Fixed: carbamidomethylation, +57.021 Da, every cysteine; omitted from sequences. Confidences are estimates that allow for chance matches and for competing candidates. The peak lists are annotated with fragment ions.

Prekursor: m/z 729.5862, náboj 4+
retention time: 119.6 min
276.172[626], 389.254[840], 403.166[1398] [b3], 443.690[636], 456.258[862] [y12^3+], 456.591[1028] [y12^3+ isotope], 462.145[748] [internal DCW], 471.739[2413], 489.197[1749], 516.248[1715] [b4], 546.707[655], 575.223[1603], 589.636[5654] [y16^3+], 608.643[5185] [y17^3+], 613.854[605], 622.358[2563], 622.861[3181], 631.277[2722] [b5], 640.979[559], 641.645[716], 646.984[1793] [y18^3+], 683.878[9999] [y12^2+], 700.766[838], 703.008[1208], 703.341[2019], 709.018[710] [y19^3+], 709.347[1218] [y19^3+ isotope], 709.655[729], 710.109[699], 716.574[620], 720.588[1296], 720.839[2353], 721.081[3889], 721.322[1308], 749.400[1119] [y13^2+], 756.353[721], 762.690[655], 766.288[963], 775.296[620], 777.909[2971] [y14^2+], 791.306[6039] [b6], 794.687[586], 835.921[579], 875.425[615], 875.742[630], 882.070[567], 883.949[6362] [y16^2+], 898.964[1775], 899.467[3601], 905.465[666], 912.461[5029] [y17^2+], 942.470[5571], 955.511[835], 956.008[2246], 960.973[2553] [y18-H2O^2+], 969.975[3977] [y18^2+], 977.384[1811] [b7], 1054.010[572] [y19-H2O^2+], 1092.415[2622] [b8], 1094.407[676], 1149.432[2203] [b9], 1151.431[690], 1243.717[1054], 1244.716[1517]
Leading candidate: CIELDCWDGPDGMPVIYHGHTLTTK
ID confidence: 90%
Mods: only the fixed ones
Chemical formula: C127H191N33O40S3
Mass error: +2.4 ppm
Share of listed intensity explained: 55%
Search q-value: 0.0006
Source protein: 1-phosphatidylinositol 4,5-bisphosphate phosphodiesterase gamma-1 (Plcg1, Q62077)
Position in protein: 363-387

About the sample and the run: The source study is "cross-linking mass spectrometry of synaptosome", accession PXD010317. The sample was prepared from Mus musculus. Cleaved with trypsin. Peptides were fragmented with CID and the spectra were recorded on LTQ Orbitrap Elite.